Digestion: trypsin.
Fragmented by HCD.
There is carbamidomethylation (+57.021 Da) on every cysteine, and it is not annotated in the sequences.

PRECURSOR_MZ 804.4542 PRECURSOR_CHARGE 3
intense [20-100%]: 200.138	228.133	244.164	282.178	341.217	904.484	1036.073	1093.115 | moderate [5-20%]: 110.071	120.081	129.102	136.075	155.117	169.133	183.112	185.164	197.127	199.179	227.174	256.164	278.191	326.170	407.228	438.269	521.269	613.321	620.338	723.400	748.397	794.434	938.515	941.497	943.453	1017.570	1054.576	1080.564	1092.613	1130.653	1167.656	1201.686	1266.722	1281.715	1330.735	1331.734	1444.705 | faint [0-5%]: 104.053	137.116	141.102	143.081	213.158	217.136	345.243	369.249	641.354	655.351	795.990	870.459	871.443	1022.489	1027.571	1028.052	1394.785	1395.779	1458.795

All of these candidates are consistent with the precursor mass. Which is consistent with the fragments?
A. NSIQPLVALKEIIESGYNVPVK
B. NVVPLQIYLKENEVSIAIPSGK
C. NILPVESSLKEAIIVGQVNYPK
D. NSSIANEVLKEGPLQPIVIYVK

C
Count the b and y ions that match: 0 for A, 0 for B, 17 for C and 0 for D.

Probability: 99%
Marked peaks: 129.102: y1-H2O, 136.075: Imm-Y, 169.133: PV-CO internal, 185.164: IV-CO internal, 197.127: PV internal, 199.179: IL-CO internal, 200.138: a2, 213.158: IV internal, 227.174: IL internal, 228.133: b2, 244.164: y2, 326.170: PVE internal, 341.217: b3, 407.228: y3, 438.269: b4, 521.269: y4, 613.321: PVESSL internal, 620.338: y5, 641.354: b12 2+, 748.397: y6, 904.484: y8, 1017.570: y9, 1036.073: y19 2+, 1092.613: y20 2+, 1093.115: y20 2+ M+1, 1130.653: y10, 1201.686: y11, 1330.735: y12, 1331.734: y12 M+1, 1394.785: b13, 1395.779: b13 M+1